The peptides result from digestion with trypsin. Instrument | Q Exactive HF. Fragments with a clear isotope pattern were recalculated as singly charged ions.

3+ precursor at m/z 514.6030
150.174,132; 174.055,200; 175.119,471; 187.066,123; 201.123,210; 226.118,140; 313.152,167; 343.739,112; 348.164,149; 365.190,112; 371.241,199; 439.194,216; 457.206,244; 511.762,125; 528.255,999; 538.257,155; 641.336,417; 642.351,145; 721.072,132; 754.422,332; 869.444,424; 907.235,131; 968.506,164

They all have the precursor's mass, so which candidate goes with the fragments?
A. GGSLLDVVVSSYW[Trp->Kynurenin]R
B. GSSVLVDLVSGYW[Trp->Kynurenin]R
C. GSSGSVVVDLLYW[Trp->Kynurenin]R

Option: C; peptide: GSSGSVVVDLLYW[Trp->Kynurenin]R.

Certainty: strong
Matched peaks:
- y1, 175.119
- y2-NH3, 348.164
- y2, 365.190
- b6-H2O, 457.206
- y3, 528.255
- y4, 641.336
- y5, 754.422
- y6, 869.444
- y7, 968.506